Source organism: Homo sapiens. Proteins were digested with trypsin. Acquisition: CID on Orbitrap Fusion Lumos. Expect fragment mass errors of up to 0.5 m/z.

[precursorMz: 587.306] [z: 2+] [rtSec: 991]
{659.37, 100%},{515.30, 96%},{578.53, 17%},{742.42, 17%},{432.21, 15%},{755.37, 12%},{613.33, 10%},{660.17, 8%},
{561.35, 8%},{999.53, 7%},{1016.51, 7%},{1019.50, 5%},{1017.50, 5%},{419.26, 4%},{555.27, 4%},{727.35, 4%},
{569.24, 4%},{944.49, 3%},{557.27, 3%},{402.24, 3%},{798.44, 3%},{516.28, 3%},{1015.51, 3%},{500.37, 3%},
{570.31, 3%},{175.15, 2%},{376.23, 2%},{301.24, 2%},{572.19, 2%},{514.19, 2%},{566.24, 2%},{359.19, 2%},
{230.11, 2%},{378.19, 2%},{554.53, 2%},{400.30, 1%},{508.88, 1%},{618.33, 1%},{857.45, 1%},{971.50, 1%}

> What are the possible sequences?
[+229.1629]-AVDPGENSR
How sure: 98%

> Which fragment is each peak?
175.15	y1
376.23	y3
659.37	y6
515.30	b3
798.44	b6
999.53	b8
578.53	parent-H2O²⁺
516.28	b3 iso1

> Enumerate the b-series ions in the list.
b3, b6 and b8.

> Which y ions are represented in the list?
y1, y3 and y6.

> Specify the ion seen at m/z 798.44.
The m/z 798.44 peak is b6, meaning the first 6 residues (AVDPGE), charge 1+.